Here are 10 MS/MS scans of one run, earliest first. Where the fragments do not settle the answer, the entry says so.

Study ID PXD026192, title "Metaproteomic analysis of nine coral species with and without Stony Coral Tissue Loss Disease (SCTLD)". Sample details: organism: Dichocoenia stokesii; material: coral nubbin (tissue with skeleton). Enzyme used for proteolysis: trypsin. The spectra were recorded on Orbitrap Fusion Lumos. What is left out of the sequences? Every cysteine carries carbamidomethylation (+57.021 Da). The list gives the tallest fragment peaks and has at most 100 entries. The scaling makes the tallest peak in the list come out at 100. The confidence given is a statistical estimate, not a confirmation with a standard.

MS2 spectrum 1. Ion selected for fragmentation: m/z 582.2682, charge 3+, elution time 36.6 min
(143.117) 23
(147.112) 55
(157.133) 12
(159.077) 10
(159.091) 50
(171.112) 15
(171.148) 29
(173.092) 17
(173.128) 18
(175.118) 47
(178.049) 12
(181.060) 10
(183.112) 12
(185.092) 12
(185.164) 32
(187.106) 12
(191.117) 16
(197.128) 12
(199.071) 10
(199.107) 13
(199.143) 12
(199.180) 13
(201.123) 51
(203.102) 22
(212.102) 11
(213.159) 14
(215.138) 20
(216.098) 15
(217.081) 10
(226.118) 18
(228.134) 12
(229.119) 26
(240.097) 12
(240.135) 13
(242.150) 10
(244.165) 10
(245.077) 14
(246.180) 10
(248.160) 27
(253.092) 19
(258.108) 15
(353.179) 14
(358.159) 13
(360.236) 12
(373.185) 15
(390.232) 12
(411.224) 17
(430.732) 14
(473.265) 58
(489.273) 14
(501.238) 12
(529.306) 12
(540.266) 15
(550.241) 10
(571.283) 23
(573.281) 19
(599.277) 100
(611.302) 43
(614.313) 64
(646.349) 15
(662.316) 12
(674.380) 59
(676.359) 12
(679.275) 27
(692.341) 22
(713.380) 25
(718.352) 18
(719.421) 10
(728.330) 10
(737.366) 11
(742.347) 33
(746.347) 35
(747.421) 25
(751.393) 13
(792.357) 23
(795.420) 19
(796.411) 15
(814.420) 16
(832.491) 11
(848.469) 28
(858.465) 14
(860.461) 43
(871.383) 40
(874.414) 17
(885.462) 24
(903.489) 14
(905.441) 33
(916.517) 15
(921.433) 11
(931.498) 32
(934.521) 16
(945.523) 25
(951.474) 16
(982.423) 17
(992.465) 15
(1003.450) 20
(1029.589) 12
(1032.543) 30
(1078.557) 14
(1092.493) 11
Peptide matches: no peptide assigned

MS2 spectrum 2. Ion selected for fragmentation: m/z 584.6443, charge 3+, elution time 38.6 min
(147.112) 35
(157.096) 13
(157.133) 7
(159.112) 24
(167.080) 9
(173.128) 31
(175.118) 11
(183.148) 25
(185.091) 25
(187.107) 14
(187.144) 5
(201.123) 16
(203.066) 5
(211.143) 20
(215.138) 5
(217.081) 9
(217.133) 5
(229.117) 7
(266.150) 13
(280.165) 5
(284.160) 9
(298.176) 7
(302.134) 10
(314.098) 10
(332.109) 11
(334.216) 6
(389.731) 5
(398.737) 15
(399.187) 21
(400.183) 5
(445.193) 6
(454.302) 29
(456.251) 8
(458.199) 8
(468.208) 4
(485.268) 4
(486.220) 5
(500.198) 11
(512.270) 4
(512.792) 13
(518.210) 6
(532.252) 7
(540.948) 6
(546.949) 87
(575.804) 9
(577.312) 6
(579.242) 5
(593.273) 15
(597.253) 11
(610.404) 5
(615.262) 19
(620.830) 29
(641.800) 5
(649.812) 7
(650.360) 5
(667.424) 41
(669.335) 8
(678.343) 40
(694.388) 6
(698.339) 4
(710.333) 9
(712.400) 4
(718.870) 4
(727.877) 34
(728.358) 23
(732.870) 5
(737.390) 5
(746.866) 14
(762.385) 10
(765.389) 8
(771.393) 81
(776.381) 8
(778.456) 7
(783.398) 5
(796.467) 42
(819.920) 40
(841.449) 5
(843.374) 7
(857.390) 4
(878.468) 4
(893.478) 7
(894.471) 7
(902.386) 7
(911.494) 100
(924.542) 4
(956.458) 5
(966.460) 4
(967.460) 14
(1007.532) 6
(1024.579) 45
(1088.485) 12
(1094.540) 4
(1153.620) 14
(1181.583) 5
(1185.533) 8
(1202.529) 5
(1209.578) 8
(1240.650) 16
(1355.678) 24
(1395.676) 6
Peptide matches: none found

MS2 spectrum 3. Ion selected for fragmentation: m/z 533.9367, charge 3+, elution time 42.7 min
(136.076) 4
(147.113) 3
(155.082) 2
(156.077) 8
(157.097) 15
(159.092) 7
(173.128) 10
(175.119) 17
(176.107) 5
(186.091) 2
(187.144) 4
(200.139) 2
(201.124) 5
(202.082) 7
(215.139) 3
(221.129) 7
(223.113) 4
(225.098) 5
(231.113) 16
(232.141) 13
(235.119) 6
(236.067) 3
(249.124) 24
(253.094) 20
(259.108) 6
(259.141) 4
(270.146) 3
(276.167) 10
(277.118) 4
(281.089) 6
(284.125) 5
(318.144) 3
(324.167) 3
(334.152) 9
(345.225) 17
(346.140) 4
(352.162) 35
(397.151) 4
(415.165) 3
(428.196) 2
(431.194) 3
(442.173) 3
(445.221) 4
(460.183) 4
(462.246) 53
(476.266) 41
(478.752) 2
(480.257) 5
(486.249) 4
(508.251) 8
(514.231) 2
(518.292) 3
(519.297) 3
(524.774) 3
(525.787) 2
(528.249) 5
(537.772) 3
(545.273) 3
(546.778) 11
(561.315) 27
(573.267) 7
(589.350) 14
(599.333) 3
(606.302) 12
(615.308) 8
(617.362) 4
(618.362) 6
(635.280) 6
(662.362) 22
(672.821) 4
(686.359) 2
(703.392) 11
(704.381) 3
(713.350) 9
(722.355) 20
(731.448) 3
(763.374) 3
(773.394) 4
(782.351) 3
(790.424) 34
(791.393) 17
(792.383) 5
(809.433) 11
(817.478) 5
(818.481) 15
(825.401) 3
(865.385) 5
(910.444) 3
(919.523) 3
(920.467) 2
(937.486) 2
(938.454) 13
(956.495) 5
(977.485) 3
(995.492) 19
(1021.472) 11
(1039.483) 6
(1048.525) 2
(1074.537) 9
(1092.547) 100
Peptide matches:
* GVVN[Deamidated]HPGEFTVWTR [secure]
Annotated peaks: 155.08 int(PG), 157.10 b(2), 159.09 imm W, 173.13 int(TV-28), 175.12 y(1), 201.12 int(TV), 221.13 int(FT-28), 223.11 y(3)-17^2, 225.10 int(N[Deamidated]H-28), 231.11 int(FT-18), 235.12 int(HP), 249.12 int(FT), 253.09 int(N[Deamidated]H), 259.11 int(EF-18), 259.14 y(2)-17, 276.17 y(2), 277.12 int(EF), 284.13 int(PGE), 352.16 int(VN[Deamidated]H), 431.19 int(PGEF), 445.22 y(3)-17, 462.25 y(3), 480.26 a(5), 508.25 b(5), 537.77 y(9)-18^2, 546.78 y(9)^2, 561.32 y(4), 606.30 y(10)-18^2, 615.31 y(10)^2, 662.36 y(5), 672.82 y(11)^2, 713.35 b(13)^2, 722.36 y(12)^2, 763.37 y(13)-17^2, 809.43 y(6), 920.47 y(7)-18, 977.49 y(8)-18, 995.49 y(8), 1021.47 b(10)-18, 1039.48 b(10), 1074.54 y(9)-18, 1092.55 y(9)

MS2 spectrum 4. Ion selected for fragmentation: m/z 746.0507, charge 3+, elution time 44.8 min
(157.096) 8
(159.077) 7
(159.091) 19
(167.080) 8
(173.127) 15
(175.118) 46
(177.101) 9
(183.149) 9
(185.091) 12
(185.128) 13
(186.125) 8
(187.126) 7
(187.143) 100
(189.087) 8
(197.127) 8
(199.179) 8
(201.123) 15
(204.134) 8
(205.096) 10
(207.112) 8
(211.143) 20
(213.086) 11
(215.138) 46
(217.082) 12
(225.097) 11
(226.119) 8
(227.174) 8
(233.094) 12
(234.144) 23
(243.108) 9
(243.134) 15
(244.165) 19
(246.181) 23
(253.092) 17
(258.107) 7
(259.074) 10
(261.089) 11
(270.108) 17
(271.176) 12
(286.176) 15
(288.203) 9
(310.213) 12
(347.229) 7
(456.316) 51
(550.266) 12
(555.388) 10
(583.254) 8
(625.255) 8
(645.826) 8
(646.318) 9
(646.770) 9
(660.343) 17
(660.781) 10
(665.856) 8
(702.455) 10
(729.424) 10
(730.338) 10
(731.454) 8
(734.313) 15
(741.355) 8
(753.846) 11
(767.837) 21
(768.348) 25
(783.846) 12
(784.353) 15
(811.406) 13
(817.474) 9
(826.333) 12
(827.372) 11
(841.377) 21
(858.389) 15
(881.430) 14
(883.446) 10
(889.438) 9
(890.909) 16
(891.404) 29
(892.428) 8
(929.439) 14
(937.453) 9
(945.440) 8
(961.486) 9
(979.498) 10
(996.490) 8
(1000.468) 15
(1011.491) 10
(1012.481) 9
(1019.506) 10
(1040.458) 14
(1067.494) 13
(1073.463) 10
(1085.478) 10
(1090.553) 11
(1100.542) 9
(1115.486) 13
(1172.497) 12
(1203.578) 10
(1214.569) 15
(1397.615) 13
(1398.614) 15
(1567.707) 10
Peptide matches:
* TIAADHSTQDLEN[Deamidated]HFVPLVK [favoured]
Annotated peaks: 187.14 a(2), 197.13 b(2)-18, 215.14 b(2), 246.18 y(2), 258.11 int(AAD), 286.18 b(3), 310.21 int(VPL), 456.32 y(4), 555.39 y(5), 702.46 y(6), 767.84 b(14)^2, 841.38 b(15)^2, 890.91 b(16)^2, 891.40 b(16)^2+i, 1011.49 y(18)^2, 1040.46 b(10), 1397.62 b(13), 1398.61 b(13)+i

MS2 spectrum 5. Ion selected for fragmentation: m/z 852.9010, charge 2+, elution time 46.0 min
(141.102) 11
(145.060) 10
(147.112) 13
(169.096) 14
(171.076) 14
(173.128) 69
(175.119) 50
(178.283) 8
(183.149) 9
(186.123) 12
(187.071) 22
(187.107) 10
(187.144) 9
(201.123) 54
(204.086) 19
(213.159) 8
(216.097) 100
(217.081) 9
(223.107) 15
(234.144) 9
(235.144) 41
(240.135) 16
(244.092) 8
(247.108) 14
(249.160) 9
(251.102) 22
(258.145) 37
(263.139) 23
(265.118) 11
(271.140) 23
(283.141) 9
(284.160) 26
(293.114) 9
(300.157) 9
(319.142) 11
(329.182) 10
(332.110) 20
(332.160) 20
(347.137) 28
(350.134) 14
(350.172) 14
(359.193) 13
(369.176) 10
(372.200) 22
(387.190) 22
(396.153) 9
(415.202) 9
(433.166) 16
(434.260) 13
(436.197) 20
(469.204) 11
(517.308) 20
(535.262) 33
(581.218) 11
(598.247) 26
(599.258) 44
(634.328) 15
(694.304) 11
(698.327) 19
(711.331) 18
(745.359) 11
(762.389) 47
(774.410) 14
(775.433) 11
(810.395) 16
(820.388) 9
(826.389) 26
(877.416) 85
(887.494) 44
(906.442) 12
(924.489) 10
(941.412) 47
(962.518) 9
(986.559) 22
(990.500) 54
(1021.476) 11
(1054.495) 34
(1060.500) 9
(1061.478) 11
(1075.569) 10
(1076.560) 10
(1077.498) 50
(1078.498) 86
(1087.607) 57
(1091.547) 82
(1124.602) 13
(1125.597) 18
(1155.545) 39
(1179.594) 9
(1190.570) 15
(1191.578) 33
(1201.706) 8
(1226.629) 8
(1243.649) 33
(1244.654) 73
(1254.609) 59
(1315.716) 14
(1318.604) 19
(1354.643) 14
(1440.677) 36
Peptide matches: unassigned

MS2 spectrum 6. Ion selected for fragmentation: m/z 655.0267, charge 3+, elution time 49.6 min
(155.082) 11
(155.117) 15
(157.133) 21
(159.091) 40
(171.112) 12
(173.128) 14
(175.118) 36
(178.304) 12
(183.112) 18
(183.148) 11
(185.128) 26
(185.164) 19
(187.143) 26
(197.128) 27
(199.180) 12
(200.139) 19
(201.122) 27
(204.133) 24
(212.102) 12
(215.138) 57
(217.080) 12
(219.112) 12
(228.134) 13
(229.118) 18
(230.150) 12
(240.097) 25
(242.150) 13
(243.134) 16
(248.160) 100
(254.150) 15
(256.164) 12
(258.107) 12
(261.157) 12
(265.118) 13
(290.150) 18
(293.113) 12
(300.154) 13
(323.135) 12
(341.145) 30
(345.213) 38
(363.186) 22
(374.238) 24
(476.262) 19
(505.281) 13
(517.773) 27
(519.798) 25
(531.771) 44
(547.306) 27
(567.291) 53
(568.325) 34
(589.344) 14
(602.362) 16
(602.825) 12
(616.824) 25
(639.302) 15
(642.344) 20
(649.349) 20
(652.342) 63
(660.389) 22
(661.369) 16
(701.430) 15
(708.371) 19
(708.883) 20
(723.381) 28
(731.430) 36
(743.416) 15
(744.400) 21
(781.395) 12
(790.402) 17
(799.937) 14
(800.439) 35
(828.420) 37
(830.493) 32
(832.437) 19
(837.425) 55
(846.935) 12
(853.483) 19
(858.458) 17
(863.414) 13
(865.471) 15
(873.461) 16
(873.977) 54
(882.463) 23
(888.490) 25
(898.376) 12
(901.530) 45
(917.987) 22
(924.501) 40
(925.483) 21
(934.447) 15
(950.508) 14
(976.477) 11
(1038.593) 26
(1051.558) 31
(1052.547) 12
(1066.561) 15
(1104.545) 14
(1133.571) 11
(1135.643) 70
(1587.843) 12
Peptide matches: not identified

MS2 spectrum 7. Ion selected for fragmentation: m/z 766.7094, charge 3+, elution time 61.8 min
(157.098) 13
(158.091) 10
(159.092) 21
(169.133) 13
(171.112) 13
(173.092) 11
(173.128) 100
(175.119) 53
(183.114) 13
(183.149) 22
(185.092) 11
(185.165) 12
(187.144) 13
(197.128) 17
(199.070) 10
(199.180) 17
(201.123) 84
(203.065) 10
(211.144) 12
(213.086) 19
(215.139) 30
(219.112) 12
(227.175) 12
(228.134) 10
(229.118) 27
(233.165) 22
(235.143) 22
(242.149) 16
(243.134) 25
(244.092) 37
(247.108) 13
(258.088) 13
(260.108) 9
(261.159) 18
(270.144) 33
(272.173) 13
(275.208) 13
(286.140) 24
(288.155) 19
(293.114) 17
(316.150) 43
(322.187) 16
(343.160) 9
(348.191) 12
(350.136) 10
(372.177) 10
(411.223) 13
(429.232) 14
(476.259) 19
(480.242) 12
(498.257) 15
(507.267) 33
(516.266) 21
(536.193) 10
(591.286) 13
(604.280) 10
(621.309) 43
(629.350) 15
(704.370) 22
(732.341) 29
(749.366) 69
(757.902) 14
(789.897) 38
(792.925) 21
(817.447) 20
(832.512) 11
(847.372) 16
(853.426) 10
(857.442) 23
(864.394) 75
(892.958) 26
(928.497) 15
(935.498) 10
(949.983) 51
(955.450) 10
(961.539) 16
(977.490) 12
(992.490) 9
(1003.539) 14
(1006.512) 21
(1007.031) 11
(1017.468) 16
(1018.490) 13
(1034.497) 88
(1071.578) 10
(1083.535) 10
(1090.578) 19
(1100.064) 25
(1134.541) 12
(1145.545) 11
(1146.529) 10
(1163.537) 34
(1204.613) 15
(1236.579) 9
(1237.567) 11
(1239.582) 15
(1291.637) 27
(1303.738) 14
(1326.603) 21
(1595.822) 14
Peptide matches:
* SLSLDIVDQYEGLN[Deamidated]QNGQFR with an M+1 precursor [probable]
Annotated peaks: 158.09 y(1)-17, 171.11 int(GL), 173.13 a(2), 175.12 y(1), 183.11 b(2)-18, 201.12 b(2), 229.12 int(LD), 244.09 int(DQ), 270.14 b(3)-18, 286.14 int(GLN[Deamidated]), 288.16 b(3), 293.11 int(YE), 316.15 int(SLD), 322.19 y(2), 343.16 int(VDQ), 350.14 int(YEG), 429.23 int(LSLD), 498.26 b(5)-18, 507.27 y(4), 516.27 b(5), 604.28 y(5)-17, 621.31 y(5), 629.35 b(6), 732.34 y(6)-17, 749.37 y(6), 847.37 y(7)-17, 864.39 y(7), 1017.47 y(9)-17, 1034.50 y(9), 1163.54 y(10), 1326.60 y(11)

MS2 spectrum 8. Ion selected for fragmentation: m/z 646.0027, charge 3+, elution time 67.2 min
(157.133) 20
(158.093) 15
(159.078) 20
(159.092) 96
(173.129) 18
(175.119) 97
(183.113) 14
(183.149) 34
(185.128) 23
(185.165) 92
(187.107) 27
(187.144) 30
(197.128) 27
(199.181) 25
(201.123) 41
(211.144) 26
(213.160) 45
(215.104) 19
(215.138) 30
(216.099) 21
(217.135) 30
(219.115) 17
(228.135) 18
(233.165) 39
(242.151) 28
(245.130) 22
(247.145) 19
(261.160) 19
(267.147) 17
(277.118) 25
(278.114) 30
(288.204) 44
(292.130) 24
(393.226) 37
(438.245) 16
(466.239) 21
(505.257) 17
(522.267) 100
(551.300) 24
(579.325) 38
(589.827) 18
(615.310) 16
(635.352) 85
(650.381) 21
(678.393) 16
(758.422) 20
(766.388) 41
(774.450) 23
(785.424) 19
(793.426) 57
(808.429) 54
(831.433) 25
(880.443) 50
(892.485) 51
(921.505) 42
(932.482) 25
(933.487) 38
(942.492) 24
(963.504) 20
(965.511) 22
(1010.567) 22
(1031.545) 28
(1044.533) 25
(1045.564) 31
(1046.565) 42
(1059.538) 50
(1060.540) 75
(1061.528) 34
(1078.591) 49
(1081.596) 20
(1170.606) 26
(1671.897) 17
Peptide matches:
* TNLHLVDVFNM[Oxidation]IEAFR with an M+1 precursor [secure]
Annotated peaks: 158.09 y(1)-17, 175.12 y(1), 216.10 b(2), 393.23 y(3), 438.25 a(4), 466.24 b(4), 522.27 y(4), 579.33 b(5), 635.35 y(5), 678.39 b(6), 793.43 b(7), 892.49 b(8)

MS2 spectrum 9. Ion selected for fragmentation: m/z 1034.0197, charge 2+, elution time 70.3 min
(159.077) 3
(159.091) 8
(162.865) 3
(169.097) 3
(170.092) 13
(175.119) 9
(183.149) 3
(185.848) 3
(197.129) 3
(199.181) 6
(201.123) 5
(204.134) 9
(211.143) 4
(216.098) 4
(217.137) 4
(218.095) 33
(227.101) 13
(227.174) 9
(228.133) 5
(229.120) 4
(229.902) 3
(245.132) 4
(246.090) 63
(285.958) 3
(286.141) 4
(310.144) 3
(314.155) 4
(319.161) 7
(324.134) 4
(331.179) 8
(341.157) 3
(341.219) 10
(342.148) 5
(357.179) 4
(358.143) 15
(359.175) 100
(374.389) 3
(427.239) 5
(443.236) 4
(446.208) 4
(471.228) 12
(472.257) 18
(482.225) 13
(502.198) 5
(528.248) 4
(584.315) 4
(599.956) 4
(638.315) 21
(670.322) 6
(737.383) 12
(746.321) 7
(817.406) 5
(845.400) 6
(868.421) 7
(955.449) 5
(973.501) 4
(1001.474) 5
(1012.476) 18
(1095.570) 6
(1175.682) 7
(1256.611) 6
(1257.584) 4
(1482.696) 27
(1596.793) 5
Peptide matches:
* NMIILPEMIGSMVGVYN[Deamidated]GK [secure]
Annotated peaks: 183.15 int(LP-28), 199.18 int(II-28), 204.13 y(2), 211.14 int(LP), 217.14 int(MI-28), 218.10 a(2), 227.10 int(PE), 227.17 int(II), 245.13 int(MI), 246.09 b(2), 319.16 y(3), 331.18 a(3), 342.15 b(3)-17, 358.14 int(PEM), 359.18 b(3), 471.23 int(LPEM), 472.26 b(4), 482.23 y(4), 528.25 int(PEMIG), 638.32 y(6), 737.38 y(7), 868.42 y(8), 955.45 y(9), 1012.48 y(10), 1256.61 y(12), 1482.70 y(14)

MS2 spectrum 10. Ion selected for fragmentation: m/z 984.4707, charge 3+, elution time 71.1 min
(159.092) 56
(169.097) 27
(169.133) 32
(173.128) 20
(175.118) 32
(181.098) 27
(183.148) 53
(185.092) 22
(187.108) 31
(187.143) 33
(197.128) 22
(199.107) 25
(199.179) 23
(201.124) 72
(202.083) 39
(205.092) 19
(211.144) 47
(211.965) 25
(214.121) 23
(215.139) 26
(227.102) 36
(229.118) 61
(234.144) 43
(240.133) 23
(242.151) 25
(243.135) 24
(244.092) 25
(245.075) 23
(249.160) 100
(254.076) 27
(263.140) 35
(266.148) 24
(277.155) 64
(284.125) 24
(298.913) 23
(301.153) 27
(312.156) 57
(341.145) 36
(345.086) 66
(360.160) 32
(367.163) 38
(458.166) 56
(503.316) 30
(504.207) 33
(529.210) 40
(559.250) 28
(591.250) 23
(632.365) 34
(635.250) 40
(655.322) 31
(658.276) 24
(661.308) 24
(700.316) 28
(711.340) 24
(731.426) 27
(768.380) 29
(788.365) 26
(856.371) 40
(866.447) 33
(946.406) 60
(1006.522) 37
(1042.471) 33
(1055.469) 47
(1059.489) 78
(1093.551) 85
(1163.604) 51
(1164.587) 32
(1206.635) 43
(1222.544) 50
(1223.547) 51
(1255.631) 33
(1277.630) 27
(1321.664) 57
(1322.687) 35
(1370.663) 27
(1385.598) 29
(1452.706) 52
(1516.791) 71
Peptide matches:
* MPENYPVDLYYLMDLSGSMVEDLKK with an M+1 precursor [secure]
Annotated peaks: 312.16 int(PVD), 341.15 int(PEN), 360.16 int(LMD), 503.32 y(4), 504.21 int(PENY), 632.37 y(5), 635.25 b(5), 731.43 y(6), 946.41 b(8), 1006.52 y(9), 1042.47 b(9)-17, 1059.49 b(9), 1093.55 y(10), 1206.64 y(11), 1222.54 b(10), 1223.55 b(10)+i, 1321.66 y(12), 1385.60 b(11), 1452.71 y(13)